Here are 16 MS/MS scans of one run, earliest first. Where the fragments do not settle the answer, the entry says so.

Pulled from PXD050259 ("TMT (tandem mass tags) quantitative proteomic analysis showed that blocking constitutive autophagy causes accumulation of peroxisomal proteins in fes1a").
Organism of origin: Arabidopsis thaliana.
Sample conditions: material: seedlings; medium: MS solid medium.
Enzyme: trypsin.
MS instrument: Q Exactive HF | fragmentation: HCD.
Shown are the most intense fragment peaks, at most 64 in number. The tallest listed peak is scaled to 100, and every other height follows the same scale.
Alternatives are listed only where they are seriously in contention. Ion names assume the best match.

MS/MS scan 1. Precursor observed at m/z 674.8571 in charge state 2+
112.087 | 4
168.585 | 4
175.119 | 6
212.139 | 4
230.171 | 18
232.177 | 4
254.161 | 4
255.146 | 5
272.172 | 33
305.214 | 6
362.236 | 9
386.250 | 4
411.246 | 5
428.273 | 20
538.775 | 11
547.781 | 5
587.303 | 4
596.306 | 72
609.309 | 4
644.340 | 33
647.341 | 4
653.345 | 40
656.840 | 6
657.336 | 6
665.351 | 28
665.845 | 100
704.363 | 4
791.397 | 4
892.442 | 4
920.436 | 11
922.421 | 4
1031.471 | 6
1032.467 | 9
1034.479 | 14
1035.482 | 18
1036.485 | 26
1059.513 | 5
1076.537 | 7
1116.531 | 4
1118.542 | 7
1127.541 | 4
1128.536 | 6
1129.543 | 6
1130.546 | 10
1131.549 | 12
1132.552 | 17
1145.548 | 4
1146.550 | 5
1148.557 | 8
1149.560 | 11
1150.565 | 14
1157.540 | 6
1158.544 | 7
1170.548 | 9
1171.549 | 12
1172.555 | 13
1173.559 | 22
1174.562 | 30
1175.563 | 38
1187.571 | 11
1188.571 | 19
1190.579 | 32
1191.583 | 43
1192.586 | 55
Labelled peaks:
- 175.119: y1 +R
- 272.172: y2 +P
- 428.273: y3 +R
- 644.340: y5 +SE
- 362.236: b1 +(tmtpro)-G
- 647.341: b6
- 704.363: b7 +G
- 791.397: b8 +S
- 920.436: b9 +E
- 1076.537: b10 +R
- 538.775: b10²⁺
- 587.303: b11²⁺ +P
- 254.161: y2-H2O
- 255.146: y2-NH3
- 411.246: y3-NH3
- 1059.513: b10-NH3
- 892.442: a9
- 665.351: p-H2O²⁺
- 665.845: p-NH3²⁺
- 112.087: R-NH3 immonium
- 305.214: whole tag
ID: (tmtpro)-GGGGGGGSERPR selected as M+1 (99%)
Explained intensity: 32% | Order not fixed by the main ion series: none

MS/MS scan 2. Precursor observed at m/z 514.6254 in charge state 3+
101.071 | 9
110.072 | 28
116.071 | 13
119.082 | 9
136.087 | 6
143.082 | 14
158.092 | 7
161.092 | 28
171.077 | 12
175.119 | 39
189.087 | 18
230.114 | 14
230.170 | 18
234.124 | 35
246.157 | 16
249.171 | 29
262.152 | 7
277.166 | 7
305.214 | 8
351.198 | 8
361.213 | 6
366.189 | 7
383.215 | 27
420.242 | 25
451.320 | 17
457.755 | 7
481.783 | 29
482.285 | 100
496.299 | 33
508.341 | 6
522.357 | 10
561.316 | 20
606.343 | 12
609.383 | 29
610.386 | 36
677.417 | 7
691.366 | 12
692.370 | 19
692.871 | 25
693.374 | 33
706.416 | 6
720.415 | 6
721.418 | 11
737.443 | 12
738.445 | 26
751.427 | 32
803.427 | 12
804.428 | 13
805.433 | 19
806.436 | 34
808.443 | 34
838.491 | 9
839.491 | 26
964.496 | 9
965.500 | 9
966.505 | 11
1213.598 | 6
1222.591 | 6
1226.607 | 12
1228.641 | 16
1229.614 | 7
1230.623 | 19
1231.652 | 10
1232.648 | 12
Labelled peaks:
- 451.320: y1 +K(tmtpro)
- 522.357: y2 +A
- 561.316: y7²⁺
- 420.242: b1 +(tmtpro)-D
- 305.214: whole tag
ID: (tmtpro)-DERENAAK(tmtpro) selected as M+1 (40%)

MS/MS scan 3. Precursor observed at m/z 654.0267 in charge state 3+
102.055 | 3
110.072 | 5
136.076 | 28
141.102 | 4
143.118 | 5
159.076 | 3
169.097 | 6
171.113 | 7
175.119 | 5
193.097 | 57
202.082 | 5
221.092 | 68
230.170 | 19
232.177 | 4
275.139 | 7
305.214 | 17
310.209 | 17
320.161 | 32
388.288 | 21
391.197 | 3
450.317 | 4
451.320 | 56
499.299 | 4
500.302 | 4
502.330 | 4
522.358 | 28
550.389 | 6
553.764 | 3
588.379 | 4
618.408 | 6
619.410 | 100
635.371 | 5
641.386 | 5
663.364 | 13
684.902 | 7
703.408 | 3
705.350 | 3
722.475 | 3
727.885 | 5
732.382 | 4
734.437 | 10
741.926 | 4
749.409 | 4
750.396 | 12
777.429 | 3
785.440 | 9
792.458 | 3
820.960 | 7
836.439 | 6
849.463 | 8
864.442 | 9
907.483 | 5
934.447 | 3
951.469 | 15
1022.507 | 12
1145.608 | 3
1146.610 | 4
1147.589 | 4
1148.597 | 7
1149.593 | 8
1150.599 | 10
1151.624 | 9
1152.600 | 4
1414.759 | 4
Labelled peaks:
- 451.320: y1 +K(tmtpro)
- 522.358: y2 +A
- 619.410: y3 +P
- 310.209: y3²⁺
- 734.437: y4 +D
- 849.463: y5 +D
- 641.386: y6²⁺ +K(tmtpro)
- 684.902: y7²⁺ +S
- 741.926: y8²⁺ +N
- 785.440: y9²⁺ +S
- 820.960: y10²⁺ +A
- 221.092: b2 +GY
- 320.161: b3 +V
- 391.197: b4 +A
- 193.097: a2
- 141.102: int. PA-CO
- 143.118: int. VA-CO
- 159.076: int. AS
- 169.097: int. PA
- 171.113: int. VA
- 202.082: int. SN
- 635.371: int. SK(tmtpro)D
- 663.364: int. K(tmtpro)DD
- 749.409: int. NSK(tmtpro)D
- 750.396: int. SK(tmtpro)DD
- 136.076: Y immonium
- 305.214: whole tag
ID: GYVASNSK(tmtpro)DDPAK(tmtpro) (99%)
Explained intensity: 70% | Order not fixed by the main ion series: G1-Y2

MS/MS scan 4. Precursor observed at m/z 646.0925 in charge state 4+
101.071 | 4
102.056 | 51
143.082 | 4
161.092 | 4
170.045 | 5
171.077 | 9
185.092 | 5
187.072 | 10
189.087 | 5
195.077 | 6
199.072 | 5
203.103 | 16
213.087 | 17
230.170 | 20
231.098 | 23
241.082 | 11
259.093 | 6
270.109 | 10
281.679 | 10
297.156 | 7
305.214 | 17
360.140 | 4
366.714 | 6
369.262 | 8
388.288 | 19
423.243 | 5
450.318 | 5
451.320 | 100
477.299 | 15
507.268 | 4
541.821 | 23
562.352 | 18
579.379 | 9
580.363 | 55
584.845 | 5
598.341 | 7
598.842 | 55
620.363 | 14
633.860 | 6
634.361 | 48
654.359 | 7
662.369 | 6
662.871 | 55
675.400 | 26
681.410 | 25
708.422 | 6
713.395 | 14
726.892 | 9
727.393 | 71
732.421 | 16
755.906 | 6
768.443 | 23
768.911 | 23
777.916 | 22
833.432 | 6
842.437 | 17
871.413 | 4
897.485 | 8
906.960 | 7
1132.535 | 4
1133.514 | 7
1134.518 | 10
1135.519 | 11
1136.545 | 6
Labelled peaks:
- 451.320: y1 +K(tmtpro)
- 580.363: y2 +E
- 681.410: y3 +T
- 768.443: y4 +S
- 897.485: y5 +E
- 369.262: b1²⁺ +(tmtpro)-K(tmtpro)
- 477.299: b3²⁺ +SE
- 541.821: b4²⁺ +E
- 598.842: b5²⁺ +N
- 634.361: b6²⁺ +A
- 662.871: b7²⁺ +G
- 727.393: b8²⁺ +E
- 777.916: b9²⁺ +T
- 842.437: b10²⁺ +E
- 906.960: b11²⁺ +E
- 562.352: y2-H2O
- 281.679: y2-H2O²⁺
- 654.359: b7-NH3²⁺
- 768.911: b9-H2O²⁺
- 833.432: b10-H2O²⁺
- 161.092: int. ST-CO
- 171.077: int. ST-H2O
- 187.072: int. GE
- 189.087: int. ST
- 203.103: int. ET-CO
- 213.087: int. ET-H2O
- 231.098: int. ET
- 241.082: int. EE-H2O
- 259.093: int. EE
- 360.140: int. ETE
- 102.056: E immonium
- 305.214: whole tag
ID: (tmtpro)-K(tmtpro)SEENAGETEESTEK(tmtpro) selected as M+1 (99%)
Explained intensity: 74% | Order not fixed by the main ion series: S2-E3

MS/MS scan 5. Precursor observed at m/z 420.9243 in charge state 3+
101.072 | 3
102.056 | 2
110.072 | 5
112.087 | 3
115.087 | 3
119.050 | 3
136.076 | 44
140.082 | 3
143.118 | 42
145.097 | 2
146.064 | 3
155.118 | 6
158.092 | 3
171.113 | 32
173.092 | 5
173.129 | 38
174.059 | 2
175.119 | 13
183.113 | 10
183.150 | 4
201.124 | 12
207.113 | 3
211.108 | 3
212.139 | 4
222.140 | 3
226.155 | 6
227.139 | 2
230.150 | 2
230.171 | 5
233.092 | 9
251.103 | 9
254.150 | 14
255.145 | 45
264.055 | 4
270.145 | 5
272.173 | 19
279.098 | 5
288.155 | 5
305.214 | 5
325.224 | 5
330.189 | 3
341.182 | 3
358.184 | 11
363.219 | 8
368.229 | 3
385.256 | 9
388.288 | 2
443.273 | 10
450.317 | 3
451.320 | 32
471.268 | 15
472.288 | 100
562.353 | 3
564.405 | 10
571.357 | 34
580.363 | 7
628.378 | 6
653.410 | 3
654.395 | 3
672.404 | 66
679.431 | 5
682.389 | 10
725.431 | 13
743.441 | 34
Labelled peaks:
- 451.320: y1 +K(tmtpro)
- 580.363: y2 +E
- 358.184: b3 +RNS
- 471.268: b4 +I
- 562.353: y2-H2O
- 330.189: a3
- 443.273: a4
- 102.056: E immonium
- 112.087: R-NH3 immonium
- 305.214: whole tag
ID: RNSIPLEK(tmtpro) (60%)

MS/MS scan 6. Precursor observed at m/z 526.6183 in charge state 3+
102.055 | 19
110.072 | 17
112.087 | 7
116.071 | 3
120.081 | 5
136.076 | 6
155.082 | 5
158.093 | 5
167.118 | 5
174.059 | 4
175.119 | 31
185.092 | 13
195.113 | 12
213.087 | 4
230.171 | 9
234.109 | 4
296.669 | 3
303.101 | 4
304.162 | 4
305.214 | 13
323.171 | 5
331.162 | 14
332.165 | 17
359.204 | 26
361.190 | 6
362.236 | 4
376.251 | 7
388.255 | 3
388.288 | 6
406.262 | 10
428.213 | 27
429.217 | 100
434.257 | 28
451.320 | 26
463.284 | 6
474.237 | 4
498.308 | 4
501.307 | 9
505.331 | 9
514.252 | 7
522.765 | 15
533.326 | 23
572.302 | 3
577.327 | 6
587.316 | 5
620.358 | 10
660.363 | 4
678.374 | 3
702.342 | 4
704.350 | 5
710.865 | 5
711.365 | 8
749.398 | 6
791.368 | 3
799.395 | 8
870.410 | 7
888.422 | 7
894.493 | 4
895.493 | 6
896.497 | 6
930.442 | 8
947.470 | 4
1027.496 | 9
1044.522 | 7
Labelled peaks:
- 175.119: y1 +R
- 296.669: y4²⁺ +FNR
- 361.190: y5²⁺ +E
- 947.470: y7 +PE
- 474.237: y7²⁺
- 1044.522: y8 +P
- 522.765: y8²⁺
- 572.302: y9²⁺ +V
- 434.257: b1 +(tmtpro)-E
- 533.326: b2 +V
- 158.093: y1-NH3
- 704.350: y5-NH3
- 930.442: y7-NH3
- 1027.496: y8-NH3
- 514.252: y8-NH3²⁺
- 406.262: a1
- 505.331: a2
- 102.055: E immonium
- 112.087: R-NH3 immonium
- 120.081: F immonium
- 305.214: whole tag
ID: (tmtpro)-EVPPEEFNRR selected as M+1 (99%)
Explained intensity: 34% | Order not fixed by the main ion series: P4-E5, F7-R9

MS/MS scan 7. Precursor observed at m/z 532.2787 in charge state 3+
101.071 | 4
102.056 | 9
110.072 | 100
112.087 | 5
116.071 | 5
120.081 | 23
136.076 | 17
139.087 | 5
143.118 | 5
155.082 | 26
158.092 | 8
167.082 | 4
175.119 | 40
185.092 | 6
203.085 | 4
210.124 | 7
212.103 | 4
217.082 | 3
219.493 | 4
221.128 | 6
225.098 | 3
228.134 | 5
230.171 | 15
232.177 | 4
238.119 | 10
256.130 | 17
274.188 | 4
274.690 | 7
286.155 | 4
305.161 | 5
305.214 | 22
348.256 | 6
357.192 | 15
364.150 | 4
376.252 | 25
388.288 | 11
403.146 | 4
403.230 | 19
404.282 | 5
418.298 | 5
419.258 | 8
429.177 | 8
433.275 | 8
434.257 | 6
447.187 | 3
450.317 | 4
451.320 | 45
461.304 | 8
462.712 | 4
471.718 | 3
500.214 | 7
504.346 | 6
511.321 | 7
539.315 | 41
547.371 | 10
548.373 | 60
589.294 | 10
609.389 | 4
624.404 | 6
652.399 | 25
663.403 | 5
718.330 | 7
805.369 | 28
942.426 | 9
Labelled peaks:
- 175.119: y1 +R
- 403.230: y3 +VE
- 589.294: y5 +AD
- 718.330: y6 +E
- 805.369: y7 +S
- 942.426: y8 +H
- 471.718: y8²⁺
- 376.252: b1 +(tmtpro)-A
- 539.315: b2 +Y
- 652.399: b3 +L
- 158.092: y1-NH3
- 462.712: y8-H2O²⁺
- 348.256: a1
- 511.321: a2
- 624.404: a3
- 217.082: int. SE
- 225.098: int. HS
- 403.146: int. SEAD
- 102.056: E immonium
- 110.072: H immonium
- 112.087: R-NH3 immonium
- 136.076: Y immonium
- 305.214: whole tag
ID: (tmtpro)-AYLHSEADVER selected as M+1 (99%)
Explained intensity: 50% | Protein match: Magnesium protoporphyrin IX methyltransferase, chloroplastic (CHLM, Q9SW18) | Order not fixed by the main ion series: A7-D8, V9-E10

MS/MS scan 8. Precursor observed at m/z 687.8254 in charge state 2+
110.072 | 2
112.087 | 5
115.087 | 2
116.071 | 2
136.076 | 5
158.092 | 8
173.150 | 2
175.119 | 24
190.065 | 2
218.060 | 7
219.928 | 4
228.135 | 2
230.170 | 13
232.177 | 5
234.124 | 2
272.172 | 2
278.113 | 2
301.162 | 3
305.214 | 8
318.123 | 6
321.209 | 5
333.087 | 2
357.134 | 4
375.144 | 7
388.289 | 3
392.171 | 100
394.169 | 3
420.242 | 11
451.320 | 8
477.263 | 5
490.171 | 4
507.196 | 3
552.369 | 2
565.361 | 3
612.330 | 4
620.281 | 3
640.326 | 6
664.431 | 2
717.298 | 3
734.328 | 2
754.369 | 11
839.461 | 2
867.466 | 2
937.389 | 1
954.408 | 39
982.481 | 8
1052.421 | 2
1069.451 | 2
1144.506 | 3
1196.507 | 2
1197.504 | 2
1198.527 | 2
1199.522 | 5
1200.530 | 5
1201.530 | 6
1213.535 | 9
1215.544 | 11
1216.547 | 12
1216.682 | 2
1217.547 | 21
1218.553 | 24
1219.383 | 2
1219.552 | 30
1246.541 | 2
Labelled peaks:
- 175.119: y1 +R
- 392.171: y3 +GC(cam)
- 507.196: y4 +D
- 620.281: y5 +L
- 734.328: y6 +N
- 954.408: y8 +GY
- 420.242: b1 +(tmtpro)-D
- 477.263: b2 +G
- 640.326: b3 +Y
- 754.369: b4 +N
- 982.481: b6 +LD
- 1199.522: b8 +GC(cam)
- 158.092: y1-NH3
- 318.123: y2-NH3
- 375.144: y3-NH3
- 490.171: y4-NH3
- 717.298: y6-NH3
- 937.389: y8-NH3
- 612.330: a3
- 190.065: int. GC(cam)-CO
- 218.060: int. GC(cam)
- 228.135: int. NL
- 278.113: int. YN
- 333.087: int. DGC(cam)
- 112.087: R-NH3 immonium
- 136.076: Y immonium
- 305.214: whole tag
- 1200.530: b8 isotope
- 1201.530: b8 2nd isotope
ID: (tmtpro)-DGYNLDGC(cam)R selected as M+1 (99%)
Explained intensity: 60% | Order not fixed by the main ion series: G7-C8

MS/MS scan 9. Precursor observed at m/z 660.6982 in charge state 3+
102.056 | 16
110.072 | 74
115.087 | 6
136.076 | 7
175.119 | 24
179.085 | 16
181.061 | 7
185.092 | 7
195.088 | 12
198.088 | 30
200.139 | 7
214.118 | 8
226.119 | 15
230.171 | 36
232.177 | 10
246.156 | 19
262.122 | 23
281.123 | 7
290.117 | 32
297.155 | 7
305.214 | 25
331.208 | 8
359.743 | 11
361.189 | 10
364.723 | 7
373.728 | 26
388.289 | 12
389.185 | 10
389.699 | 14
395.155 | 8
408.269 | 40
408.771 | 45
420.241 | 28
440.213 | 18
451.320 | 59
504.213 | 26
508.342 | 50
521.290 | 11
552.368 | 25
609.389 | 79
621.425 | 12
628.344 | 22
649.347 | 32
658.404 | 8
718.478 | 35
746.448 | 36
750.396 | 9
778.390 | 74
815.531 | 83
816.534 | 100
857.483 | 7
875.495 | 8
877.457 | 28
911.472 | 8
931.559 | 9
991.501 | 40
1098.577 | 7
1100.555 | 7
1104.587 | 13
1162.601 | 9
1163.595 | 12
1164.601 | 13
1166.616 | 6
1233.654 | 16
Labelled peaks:
- 451.320: y1 +K(tmtpro)
- 552.368: y2 +T
- 609.389: y3 +G
- 746.448: y4 +H
- 373.728: y4²⁺
- 875.495: y5 +E
- 420.241: b1 +(tmtpro)-D
- 521.290: b2 +T
- 649.347: b3 +Q
- 778.390: b4 +E
- 877.457: b5 +V
- 991.501: b6 +N
- 1104.587: b7 +L
- 364.723: y4-H2O²⁺
- 857.483: y5-H2O
- 750.396: a4
- 102.056: E immonium
- 110.072: H immonium
- 305.214: whole tag
ID: (tmtpro)-DTQEVNLEHGTK(tmtpro) selected as M+1 (99%)
Explained intensity: 41% | Order not fixed by the main ion series: none

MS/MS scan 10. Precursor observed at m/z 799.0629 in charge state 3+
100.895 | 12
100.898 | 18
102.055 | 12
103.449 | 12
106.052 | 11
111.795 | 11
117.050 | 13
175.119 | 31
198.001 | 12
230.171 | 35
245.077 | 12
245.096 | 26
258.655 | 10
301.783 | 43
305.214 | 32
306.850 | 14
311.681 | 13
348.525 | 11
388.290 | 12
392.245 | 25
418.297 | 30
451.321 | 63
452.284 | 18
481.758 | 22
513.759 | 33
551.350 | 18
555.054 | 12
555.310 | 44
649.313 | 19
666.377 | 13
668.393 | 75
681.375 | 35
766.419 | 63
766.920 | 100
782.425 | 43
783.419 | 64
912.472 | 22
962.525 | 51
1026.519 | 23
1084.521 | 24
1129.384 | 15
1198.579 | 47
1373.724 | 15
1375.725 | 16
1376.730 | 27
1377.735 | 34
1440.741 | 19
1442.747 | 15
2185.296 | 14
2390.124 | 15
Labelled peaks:
- 451.321: y1 +K(tmtpro)
- 681.375: y3 +DD
- 782.425: y4 +T
- 1026.519: y6 +PM(ox)
- 513.759: y6²⁺
- 392.245: b1 +(tmtpro)-S
- 555.310: b2 +Y
- 668.393: b3 +I
- 783.419: b4 +D
- 912.472: b5 +E
- 1084.521: b7 +DG
- 481.758: y6-CH4SO²⁺
- 102.055: E immonium
- 305.214: whole tag
ID: (tmtpro)-SYIDEDGNVAPM(ox)TDDK(tmtpro) selected as M+1 (99%)
Explained intensity: 38% | Order not fixed by the main ion series: D6-G7, N8-A10, P11-M12

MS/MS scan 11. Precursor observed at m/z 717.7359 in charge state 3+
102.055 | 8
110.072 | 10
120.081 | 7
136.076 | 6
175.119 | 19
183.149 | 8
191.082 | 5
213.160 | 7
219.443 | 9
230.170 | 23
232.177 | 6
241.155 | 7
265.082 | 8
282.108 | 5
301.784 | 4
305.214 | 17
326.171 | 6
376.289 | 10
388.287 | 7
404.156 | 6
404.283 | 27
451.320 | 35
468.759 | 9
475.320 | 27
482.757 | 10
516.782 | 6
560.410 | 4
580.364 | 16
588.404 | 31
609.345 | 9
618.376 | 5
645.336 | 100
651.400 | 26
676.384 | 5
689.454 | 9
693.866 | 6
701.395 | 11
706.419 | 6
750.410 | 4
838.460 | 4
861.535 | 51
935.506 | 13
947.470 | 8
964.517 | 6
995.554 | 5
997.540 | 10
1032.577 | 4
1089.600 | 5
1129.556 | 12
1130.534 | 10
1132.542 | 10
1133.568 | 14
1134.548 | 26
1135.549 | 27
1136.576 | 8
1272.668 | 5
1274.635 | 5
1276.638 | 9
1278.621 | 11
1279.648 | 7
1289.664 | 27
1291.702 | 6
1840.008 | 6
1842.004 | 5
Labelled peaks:
- 451.320: y1 +K(tmtpro)
- 580.364: y2 +E
- 651.400: y3 +A
- 861.535: y5 +PI
- 706.419: b4
- 964.517: b6 +EE
- 482.757: b6²⁺
- 1289.664: b9 +PLD
- 645.336: b9²⁺
- 693.866: b10²⁺ +P
- 750.410: b11²⁺ +I
- 947.470: b6-NH3
- 326.171: int. PLD
- 102.055: E immonium
- 305.214: whole tag
ID: (tmtpro)-GTSREEPLDPIAEK(tmtpro) selected as M+1 (99%)
Explained intensity: 40% | Protein match: Eukaryotic translation initiation factor 3 subunit J (At5g37475, Q8GRX2) | Order not fixed by the main ion series: G1-R4, P7-D9

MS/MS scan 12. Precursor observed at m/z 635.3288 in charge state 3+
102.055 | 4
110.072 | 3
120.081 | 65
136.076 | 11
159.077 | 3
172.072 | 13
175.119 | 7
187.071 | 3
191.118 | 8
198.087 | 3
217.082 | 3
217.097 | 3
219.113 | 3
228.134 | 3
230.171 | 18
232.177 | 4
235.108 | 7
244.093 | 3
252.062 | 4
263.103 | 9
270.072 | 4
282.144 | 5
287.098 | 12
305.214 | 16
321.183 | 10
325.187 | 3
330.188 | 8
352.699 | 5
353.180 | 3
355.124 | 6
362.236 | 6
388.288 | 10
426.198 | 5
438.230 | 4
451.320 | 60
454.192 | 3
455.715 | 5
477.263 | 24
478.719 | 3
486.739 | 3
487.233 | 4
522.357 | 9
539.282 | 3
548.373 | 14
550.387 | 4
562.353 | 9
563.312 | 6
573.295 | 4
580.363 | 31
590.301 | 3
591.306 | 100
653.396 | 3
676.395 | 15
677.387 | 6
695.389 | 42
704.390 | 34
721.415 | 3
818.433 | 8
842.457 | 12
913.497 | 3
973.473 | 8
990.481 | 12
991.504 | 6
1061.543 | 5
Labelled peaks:
- 451.320: y1 +K(tmtpro)
- 580.363: y2 +E
- 695.389: y3 +D
- 842.457: y4 +F
- 913.497: y5 +A
- 438.230: y9³⁺
- 362.236: b1 +(tmtpro)-G
- 477.263: b2 +D
- 591.306: b3 +N
- 704.390: b4 +I
- 818.433: b5 +N
- 990.481: b7 +GD
- 562.353: y2-H2O
- 573.295: b3-H2O
- 563.312: a3
- 676.395: a4
- 159.077: int. DA-CO
- 172.072: int. NG
- 187.071: int. DA
- 191.118: int. AF-CO
- 219.113: int. AF
- 228.134: int. NI
- 235.108: int. FD-CO
- 244.093: int. GDA
- 263.103: int. FD
- 287.098: int. NGD
- 102.055: E immonium
- 120.081: F immonium
- 305.214: whole tag
ID: (tmtpro)-GDNINGDAFDEK(tmtpro) selected as M+1 (99%)
Explained intensity: 72% | Order not fixed by the main ion series: G6-D7

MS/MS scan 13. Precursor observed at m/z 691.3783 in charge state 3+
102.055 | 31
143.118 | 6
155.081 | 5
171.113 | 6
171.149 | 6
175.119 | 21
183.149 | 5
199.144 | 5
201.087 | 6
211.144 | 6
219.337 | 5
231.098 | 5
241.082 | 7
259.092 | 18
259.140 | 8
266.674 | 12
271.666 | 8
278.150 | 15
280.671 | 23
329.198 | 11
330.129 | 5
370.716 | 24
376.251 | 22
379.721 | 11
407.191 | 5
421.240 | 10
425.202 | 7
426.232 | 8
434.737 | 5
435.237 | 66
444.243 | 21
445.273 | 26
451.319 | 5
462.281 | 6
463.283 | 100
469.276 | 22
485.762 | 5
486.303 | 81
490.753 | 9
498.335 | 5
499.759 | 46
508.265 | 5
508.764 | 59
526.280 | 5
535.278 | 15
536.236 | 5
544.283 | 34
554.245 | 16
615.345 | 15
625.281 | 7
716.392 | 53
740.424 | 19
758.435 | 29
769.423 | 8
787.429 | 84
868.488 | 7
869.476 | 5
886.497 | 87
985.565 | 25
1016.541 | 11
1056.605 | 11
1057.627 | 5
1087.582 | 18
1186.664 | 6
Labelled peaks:
- 175.119: y1 +R
- 486.303: y4 +PLT
- 615.345: y5 +E
- 716.392: y6 +T
- 787.429: y7 +A
- 886.497: y8 +V
- 985.565: y9 +V
- 1056.605: y10 +A
- 376.251: b1 +(tmtpro)-A
- 463.283: b2 +S
- 758.435: b5 +PPT
- 259.140: y2-NH3
- 469.276: y4-NH3
- 769.423: y7-H2O
- 868.488: y8-H2O
- 435.237: y8-NH3²⁺
- 445.273: b2-H2O
- 740.424: b5-H2O
- 143.118: int. AV-CO
- 171.113: int. AV
- 171.149: int. VV-CO
- 183.149: int. PL-CO
- 199.144: int. VV
- 201.087: int. EA
- 211.144: int. PL
- 231.098: int. TE
- 241.082: int. EE-H2O
- 259.092: int. EE
- 330.129: int. EEA
- 425.202: int. PPTE
- 554.245: int. PPTEE
- 625.281: int. PPTEEA
- 102.055: E immonium
ID: (tmtpro)-ASPPTEEAVVATEPLTR (99%)
Explained intensity: 67% | Order not fixed by the main ion series: P3-T5, P14-T16

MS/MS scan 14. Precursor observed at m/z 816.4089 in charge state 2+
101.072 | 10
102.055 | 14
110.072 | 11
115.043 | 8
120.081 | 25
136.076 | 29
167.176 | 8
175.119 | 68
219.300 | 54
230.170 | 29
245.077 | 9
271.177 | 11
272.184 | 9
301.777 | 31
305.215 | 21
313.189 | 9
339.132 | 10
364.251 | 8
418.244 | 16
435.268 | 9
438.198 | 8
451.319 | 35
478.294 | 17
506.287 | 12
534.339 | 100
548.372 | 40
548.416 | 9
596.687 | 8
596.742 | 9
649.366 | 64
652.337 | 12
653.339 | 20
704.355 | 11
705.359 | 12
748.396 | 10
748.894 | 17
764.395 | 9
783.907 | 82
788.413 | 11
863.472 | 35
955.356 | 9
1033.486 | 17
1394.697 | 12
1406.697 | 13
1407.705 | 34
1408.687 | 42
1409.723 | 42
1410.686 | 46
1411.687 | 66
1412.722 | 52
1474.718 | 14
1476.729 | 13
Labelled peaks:
- 175.119: y1 +R
- 435.268: y3 +FL
- 534.339: y4 +V
- 649.366: y5 +D
- 764.395: y6 +D
- 863.472: y7 +V
- 506.287: b2 +(tmtpro)-SN
- 271.177: y2-NH3
- 418.244: y3-NH3
- 704.355: b4-CH4SO
- 364.251: a1
- 478.294: a2
- 783.907: p-CH4SO²⁺
- 120.081: F immonium
- 305.215: whole tag
- 705.359: b4-CH4SO isotope
ID: (tmtpro)-SNM(ox)DVDDVFLR selected as M+1 (99%)
Explained intensity: 39% | Order not fixed by the main ion series: S1-N2, M3-D4, F9-L10

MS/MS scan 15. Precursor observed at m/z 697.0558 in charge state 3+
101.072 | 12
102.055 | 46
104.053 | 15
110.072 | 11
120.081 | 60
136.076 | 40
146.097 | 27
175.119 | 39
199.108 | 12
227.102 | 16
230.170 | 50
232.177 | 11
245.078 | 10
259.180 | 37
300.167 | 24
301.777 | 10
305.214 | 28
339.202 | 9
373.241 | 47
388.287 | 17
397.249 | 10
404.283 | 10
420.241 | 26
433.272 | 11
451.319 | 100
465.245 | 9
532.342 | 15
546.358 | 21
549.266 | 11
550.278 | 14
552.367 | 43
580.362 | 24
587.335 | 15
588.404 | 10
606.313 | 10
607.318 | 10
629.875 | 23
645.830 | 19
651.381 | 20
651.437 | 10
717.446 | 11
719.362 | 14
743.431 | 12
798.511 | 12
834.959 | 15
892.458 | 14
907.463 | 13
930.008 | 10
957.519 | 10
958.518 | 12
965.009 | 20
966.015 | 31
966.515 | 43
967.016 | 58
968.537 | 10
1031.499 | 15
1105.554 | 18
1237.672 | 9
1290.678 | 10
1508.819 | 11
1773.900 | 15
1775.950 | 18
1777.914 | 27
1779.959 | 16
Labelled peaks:
- 451.319: y1 +K(tmtpro)
- 552.367: y2 +T
- 651.437: y3 +V
- 798.511: y4 +F
- 834.959: y11²⁺
- 420.241: b1 +(tmtpro)-D
- 645.830: b8²⁺
- 719.362: b9²⁺ +F
- 1031.499: b6-NH3
- 102.055: E immonium
- 120.081: F immonium
- 305.214: whole tag
ID: (tmtpro)-DVERDEIEFVTK(tmtpro) selected as M+1 (75%)

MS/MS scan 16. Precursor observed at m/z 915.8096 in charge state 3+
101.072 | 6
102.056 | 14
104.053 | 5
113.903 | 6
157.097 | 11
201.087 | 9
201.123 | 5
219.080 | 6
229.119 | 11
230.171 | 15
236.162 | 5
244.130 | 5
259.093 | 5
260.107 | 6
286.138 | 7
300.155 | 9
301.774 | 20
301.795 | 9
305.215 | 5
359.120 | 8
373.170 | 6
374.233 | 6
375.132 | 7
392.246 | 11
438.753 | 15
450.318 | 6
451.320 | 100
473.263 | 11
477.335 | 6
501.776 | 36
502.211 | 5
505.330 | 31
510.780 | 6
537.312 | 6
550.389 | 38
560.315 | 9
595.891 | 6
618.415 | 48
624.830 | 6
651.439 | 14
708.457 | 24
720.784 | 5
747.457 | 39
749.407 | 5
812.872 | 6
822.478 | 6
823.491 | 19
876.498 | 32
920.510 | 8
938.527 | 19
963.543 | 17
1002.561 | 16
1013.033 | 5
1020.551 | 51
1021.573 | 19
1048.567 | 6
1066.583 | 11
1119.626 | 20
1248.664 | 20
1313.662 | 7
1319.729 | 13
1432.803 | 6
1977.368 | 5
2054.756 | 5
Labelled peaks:
- 451.320: y1 +K(tmtpro)
- 550.389: y2 +V
- 651.439: y3 +T
- 708.457: y4 +G
- 823.491: y5 +D
- 1066.583: y7 +QD
- 392.246: b1 +(tmtpro)-S
- 505.330: b2 +I
- 618.415: b3 +I
- 747.457: b4 +E
- 876.498: b5 +E
- 963.543: b6 +S
- 1020.551: b7 +G
- 1119.626: b8 +V
- 1248.664: b9 +E
- 1432.803: b11 +AI
- 920.510: y6-H2O
- 1048.567: y7-H2O
- 477.335: a2
- 157.097: int. GV
- 201.087: int. EA
- 201.123: int. TV
- 229.119: int. VE
- 244.130: int. SGV
- 259.093: int. EE
- 260.107: int. MQ
- 286.138: int. GVE
- 300.155: int. VEA
- 359.120: int. QDD
- 373.170: int. ESGV
- 375.132: int. DMQ
- 101.072: Q immonium
- 102.056: E immonium
- 104.053: M immonium
- 305.215: whole tag
ID: (tmtpro)-SIIEESGVEAIDMQDDGTVK(tmtpro) selected as M+1 (99%)
Explained intensity: 69% | Order not fixed by the main ion series: A10-I11, D12-M13, Q14-D15